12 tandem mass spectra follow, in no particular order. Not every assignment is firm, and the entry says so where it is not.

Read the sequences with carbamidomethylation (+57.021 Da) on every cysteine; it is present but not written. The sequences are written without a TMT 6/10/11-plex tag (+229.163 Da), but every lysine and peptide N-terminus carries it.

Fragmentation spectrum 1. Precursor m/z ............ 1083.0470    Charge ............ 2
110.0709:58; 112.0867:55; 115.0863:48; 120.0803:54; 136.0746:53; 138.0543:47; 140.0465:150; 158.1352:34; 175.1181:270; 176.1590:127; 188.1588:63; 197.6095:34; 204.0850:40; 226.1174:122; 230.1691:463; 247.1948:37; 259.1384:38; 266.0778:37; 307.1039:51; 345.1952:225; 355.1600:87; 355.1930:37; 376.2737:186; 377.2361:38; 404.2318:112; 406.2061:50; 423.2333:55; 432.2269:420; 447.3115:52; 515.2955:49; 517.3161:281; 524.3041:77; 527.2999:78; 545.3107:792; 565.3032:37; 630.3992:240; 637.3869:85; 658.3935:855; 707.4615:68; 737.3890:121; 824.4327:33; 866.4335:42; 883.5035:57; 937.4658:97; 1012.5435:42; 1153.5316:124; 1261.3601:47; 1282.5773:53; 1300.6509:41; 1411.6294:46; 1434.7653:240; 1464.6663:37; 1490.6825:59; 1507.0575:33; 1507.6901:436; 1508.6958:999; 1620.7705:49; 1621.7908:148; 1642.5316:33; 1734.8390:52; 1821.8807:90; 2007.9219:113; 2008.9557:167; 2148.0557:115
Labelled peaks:
175.1181: y1 +R
423.2333: y3 +FT
565.3032: y5 +AA
737.3890: y7 +AT
866.4335: y8 +E
937.4658: y9 +A
1153.5316: y11 +SE
1282.5773: y12 +E
1507.6901: y14 +PQ
1620.7705: y15 +L
345.1952: b1 +D
432.2269: b2 +S
545.3107: b3 +L
658.3935: b4 +L
883.5035: b6 +PQ
1012.5435: b7 +E
259.1384: y2-NH3
406.2061: y3-NH3
1490.6825: y14-NH3
527.2999: b3-H2O
404.2318: a2
517.3161: a3
630.3992: a4
226.1174: PQ internal
355.1600: PQE internal
112.0867: imm(R-NH3)
120.0803: imm(F)
230.1691: tag ion
Sequence: DSLLPQESEAEATAAFTR
ID confidence: 99%
Intensity explained: 60%
Bond coverage: 12 of 17
Observed mass: 2164.079 Da

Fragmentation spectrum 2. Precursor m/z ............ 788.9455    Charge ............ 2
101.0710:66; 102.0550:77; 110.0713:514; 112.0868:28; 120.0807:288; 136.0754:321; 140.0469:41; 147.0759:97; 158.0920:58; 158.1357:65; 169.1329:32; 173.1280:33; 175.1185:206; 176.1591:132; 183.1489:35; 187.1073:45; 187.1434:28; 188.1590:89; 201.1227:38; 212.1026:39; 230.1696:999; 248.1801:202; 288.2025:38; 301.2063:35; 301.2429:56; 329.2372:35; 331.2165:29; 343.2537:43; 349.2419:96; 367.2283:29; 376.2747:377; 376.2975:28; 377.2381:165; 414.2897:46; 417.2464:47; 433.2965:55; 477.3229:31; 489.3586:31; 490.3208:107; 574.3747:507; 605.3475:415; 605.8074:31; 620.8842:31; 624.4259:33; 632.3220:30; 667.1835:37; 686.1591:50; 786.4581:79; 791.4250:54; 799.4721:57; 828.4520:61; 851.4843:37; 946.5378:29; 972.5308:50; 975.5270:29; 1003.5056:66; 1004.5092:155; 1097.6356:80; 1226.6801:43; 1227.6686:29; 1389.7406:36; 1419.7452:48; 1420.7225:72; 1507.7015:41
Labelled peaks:
376.2747: y1 +K
477.3229: y2 +T
574.3747: y3 +P
786.4581: y5 +PD
972.5308: y6 +W
377.2381: b1 +F
490.3208: b2 +L
605.3475: b3 +D
791.4250: b4 +W
1003.5056: b6 +PD
349.2419: a1
120.0807: imm(F)
230.1696: tag ion
Sequence: FLDWPDPTK
ID confidence: 90%
Intensity explained: 48%
Bond coverage: 7 of 8
Observed mass: 1575.876 Da

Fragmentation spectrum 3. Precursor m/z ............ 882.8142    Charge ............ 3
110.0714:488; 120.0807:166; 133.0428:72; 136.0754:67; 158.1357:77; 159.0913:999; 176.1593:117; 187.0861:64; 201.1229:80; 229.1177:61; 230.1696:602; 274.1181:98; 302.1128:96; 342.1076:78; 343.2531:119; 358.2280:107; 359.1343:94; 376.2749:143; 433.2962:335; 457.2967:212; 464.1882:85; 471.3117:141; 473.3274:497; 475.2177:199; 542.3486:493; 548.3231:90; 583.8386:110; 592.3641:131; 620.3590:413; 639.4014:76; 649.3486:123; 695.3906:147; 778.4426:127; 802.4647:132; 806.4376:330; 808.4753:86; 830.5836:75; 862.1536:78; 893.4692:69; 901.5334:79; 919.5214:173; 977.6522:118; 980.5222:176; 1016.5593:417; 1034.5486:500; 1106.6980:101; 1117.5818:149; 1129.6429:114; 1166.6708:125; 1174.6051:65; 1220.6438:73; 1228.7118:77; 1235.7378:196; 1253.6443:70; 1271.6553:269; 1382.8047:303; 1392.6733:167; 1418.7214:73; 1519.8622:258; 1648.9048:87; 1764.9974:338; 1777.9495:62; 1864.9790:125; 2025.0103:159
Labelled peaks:
376.2749: y1 +K
433.2962: y2 +G
548.3231: y3 +D
695.3906: y4 +F
808.4753: y5 +I
980.5222: y7 +GD
1117.5818: y8 +H
1174.6051: y9 +G
1271.6553: y10 +P
1418.7214: y11 +F
358.2280: b1 +Q
471.3117: b2 +L
542.3486: b3 +A
639.4014: b4 +P
802.4647: b5 +Y
901.5334: b6 +V
1016.5593: b7 +D
1129.6429: b8 +I
1228.7118: b9 +V
1253.6443: y10-H2O
1648.9048: b13-H2O
464.1882: PGHGD internal
475.2177: PYVD internal
110.0714: imm(H)
120.0807: imm(F)
136.0754: imm(Y)
230.1696: tag ion
Sequence: QLAPYVDIVFPGHGDIFDGK
ID confidence: 99%
Intensity explained: 42%
Bond coverage: 18 of 19
Observed mass: 2645.421 Da

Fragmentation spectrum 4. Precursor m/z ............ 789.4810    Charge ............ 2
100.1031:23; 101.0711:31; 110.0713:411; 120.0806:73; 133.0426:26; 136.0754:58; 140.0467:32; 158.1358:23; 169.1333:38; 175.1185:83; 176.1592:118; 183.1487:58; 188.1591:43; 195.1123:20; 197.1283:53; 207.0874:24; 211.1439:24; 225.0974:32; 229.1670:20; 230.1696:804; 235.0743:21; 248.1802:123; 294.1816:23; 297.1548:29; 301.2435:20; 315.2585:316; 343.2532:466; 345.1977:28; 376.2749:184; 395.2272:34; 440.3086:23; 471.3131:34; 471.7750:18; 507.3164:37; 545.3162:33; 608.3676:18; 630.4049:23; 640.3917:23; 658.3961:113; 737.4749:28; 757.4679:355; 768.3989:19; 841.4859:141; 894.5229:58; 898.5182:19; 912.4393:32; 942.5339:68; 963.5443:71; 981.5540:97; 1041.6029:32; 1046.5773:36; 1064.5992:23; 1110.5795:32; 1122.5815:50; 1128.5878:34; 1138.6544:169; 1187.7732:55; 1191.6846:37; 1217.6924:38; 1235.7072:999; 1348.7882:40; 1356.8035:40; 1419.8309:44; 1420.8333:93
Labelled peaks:
175.1185: y1 +R
841.4859: y8
942.5339: y9 +T
471.7750: y9 2+
1041.6029: y10 +V
1138.6544: y11 +P
1235.7072: y12 +P
343.2532: b1 +L
440.3086: b2 +P
737.4749: b5 +PVT
1217.6924: y12-H2O
315.2585: a1
294.1816: PPV internal
297.1548: PAQ internal
395.2272: PPVT internal
101.0711: imm(Q)
230.1696: tag ion
Sequence: LPPVTPAQIGISR
ID confidence: 65%
Alternative assignments: anything else, 35%
Observed mass: 1576.947 Da

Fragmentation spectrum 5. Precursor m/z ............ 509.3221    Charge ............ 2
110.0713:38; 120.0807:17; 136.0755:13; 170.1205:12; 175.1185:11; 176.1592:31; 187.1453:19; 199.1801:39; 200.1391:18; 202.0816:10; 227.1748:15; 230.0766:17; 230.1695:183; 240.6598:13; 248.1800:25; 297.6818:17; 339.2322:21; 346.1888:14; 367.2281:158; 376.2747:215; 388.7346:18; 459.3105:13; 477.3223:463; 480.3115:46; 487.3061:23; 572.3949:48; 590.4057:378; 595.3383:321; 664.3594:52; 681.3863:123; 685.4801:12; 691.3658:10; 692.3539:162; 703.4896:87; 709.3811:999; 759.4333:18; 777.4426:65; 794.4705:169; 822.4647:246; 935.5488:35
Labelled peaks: no assignments
Sequence: no peptide assigned
Observed mass: 1016.630 Da

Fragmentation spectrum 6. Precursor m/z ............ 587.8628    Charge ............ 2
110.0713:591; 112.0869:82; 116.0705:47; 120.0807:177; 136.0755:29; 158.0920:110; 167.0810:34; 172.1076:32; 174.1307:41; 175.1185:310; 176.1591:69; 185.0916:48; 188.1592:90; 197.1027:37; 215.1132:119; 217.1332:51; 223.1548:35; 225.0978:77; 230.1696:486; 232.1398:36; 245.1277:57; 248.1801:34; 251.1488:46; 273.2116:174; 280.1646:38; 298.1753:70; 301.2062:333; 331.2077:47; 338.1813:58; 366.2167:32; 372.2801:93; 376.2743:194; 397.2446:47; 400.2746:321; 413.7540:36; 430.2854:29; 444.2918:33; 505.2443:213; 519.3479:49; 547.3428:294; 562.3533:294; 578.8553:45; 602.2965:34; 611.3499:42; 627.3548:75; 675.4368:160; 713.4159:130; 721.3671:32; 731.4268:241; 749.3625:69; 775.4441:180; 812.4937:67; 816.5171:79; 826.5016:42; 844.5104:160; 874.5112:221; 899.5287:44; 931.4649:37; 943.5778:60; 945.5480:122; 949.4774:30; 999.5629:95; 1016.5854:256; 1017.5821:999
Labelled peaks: no assignments
Sequence: unidentified
Observed mass: 1173.711 Da

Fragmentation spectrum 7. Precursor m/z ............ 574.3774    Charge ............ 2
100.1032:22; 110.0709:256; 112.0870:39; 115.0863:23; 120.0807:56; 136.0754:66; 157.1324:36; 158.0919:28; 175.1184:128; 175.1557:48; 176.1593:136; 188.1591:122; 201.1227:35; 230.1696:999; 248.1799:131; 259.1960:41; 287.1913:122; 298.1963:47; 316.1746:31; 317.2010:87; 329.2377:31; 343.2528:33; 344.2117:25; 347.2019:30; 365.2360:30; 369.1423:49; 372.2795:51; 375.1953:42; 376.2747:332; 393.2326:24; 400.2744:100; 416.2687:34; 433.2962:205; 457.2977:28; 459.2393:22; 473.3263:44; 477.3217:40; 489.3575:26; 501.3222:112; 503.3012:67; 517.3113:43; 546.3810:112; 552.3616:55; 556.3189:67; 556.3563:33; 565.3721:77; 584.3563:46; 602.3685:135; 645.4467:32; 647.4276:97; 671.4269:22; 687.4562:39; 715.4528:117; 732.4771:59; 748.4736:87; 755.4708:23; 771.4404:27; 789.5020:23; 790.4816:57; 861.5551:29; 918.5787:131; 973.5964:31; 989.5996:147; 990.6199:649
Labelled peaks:
376.2747: y1 +K
433.2962: y2 +G
546.3810: y3 +L
645.4467: y4 +V
732.4771: y5 +S
317.2010: b1 +S
416.2687: b2 +V
503.3012: b3 +S
602.3685: b4 +V
715.4528: b5 +L
584.3563: b4-H2O
687.4562: a5
565.3721: prec-H2O 2+
230.1696: tag ion
Sequence: SVSVLGK
ID confidence: 85%
Alternative assignments: anything else, 15%
Intensity explained: 40%
Bond coverage: 6 of 6
Observed mass: 1146.740 Da

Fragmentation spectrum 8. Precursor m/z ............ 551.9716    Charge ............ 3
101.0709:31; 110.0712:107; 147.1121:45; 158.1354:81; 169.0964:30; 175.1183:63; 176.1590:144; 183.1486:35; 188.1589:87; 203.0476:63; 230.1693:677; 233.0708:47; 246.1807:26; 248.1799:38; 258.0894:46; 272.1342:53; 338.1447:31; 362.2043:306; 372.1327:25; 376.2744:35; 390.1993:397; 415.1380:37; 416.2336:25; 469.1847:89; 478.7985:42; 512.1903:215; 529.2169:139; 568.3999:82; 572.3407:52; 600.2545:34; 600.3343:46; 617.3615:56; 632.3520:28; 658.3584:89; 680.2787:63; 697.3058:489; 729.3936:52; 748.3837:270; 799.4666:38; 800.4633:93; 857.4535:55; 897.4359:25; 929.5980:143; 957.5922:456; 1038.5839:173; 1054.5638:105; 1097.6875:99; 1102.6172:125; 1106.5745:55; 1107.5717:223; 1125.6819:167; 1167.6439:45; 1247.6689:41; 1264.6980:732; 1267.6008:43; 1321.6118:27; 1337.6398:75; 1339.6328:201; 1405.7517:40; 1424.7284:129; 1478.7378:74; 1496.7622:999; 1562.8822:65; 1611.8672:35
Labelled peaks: no assignments
Sequence: unidentified
Observed mass: 1652.893 Da

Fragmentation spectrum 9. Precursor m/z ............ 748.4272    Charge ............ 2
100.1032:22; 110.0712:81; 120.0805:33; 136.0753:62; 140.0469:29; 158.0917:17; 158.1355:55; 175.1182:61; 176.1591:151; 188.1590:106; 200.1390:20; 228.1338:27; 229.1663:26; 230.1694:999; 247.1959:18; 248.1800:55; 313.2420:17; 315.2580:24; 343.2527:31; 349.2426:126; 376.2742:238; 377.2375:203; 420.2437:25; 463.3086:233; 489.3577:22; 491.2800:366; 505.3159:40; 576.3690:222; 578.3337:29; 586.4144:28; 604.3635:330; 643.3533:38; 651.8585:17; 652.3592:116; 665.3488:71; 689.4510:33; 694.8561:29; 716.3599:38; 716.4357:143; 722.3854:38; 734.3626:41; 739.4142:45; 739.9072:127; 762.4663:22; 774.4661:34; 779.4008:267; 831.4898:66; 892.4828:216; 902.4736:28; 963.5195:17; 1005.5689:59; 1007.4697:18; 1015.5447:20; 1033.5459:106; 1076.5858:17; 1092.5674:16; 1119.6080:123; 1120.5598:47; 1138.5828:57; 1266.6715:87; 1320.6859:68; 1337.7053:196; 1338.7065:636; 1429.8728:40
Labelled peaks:
376.2742: y1 +K
463.3086: y2 +S
578.3337: y3 +D
722.3854: y5 +GS
779.4008: y6 +G
892.4828: y7 +I
1005.5689: y8 +I
1119.6080: y9 +N
377.2375: b1 +F
491.2800: b2 +N
604.3635: b3 +I
774.4661: b5 +IG
831.4898: b6 +G
1033.5459: b8 +SD
1015.5447: b8-H2O
349.2426: a1
576.3690: a3
739.4142: prec-H2O 2+
739.9072: prec-NH3 2+
200.1390: NI-CO internal
228.1338: NI internal
120.0805: imm(F)
230.1694: tag ion
Sequence: FNIIGGSDSK
ID confidence: 98%
Intensity explained: 60%
Bond coverage: 9 of 9
Observed mass: 1494.840 Da

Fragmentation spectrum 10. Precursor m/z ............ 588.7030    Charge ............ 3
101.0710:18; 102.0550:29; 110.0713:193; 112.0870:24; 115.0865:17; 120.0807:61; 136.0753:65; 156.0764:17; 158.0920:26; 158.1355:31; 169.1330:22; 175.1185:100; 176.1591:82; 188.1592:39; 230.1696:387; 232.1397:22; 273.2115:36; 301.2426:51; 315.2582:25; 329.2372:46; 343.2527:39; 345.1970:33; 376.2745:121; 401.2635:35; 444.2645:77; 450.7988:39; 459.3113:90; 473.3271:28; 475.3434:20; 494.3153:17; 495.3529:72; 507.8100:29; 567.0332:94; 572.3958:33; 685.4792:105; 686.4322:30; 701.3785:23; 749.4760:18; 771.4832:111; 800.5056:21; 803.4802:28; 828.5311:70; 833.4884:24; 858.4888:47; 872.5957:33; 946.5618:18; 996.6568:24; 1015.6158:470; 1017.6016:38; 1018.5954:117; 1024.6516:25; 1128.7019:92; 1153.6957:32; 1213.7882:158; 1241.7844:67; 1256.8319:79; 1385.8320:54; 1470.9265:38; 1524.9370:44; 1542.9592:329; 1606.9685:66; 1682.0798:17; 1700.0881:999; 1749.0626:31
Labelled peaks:
376.2745: y1 +K
749.4760: y4 +LIM[+15.9949]
329.2372: b1 +V
444.2645: b2 +D
401.2635: b3 2+ +K
450.7988: b4 2+ +V
1015.6158: b5 +D
1128.7019: b6 +L
1241.7844: b7 +I
459.3113: y2-CH4SO
572.3958: y3-CH4SO
685.4792: y4-CH4SO
800.5056: y5-CH4SO
1256.8319: y7-CH4SO
301.2426: a1
1213.7882: a7
230.1696: tag ion
Sequence: VDKVDLIM[+15.9949]K
ID confidence: 95%
Intensity explained: 36%
Bond coverage: 8 of 8
Observed mass: 1763.087 Da

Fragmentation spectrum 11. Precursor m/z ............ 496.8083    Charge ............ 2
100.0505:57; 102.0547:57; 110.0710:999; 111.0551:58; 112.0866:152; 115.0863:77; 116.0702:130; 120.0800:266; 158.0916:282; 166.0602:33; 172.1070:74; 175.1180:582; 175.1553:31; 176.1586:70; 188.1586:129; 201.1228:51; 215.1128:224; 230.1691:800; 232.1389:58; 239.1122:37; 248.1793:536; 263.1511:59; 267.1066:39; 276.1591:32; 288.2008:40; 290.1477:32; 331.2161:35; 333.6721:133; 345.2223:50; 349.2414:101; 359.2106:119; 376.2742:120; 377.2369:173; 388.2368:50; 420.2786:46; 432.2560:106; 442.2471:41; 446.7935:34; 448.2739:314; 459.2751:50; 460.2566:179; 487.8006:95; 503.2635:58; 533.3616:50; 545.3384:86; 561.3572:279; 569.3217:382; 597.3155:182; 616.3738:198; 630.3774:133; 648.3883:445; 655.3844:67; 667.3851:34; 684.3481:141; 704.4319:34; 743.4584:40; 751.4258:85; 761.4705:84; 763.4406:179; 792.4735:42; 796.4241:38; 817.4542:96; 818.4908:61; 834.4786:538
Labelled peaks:
175.1180: y1 +R
232.1389: y2 +G
345.2223: y3 +L
432.2560: y4 +S
545.3384: y5 +I
616.3738: y6 +A
377.2369: b1 +F
448.2739: b2 +A
561.3572: b3 +I
648.3883: b4 +S
761.4705: b5 +L
818.4908: b6 +G
158.0916: y1-NH3
215.1128: y2-NH3
630.3774: b4-H2O
743.4584: b5-H2O
349.2414: a1
420.2786: a2
533.3616: a3
487.8006: prec-H2O 2+
112.0866: imm(R-NH3)
120.0800: imm(F)
230.1691: tag ion
Sequence: FAISLGR
ID confidence: 95%
Intensity explained: 47%
Bond coverage: 6 of 6
Observed mass: 991.602 Da

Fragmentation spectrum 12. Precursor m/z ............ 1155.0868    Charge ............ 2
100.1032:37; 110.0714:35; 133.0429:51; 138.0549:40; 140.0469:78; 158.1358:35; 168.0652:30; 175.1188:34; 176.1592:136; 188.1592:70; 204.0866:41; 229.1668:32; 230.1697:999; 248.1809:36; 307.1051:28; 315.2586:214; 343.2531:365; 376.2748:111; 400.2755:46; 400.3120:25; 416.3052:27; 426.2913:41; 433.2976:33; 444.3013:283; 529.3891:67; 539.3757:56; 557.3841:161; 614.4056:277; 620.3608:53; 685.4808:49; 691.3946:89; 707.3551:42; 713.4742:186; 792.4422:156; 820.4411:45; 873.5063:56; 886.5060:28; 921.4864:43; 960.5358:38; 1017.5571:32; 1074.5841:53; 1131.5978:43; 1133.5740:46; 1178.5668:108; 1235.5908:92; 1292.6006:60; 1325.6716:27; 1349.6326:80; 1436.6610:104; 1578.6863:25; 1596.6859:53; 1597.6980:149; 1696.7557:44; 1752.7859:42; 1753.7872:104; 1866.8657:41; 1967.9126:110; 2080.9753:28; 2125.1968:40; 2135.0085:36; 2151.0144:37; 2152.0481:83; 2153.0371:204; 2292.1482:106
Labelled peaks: no assignments
Sequence: no confident match
Observed mass: 2308.159 Da

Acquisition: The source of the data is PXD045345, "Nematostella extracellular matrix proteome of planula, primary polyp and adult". The sample originates from Nematostella vectensis. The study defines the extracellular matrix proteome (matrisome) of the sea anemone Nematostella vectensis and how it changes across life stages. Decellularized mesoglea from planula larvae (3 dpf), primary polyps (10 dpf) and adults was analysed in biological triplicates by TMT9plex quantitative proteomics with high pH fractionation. Digestion protease: trypsin. Spectra were acquired on Q Exactive.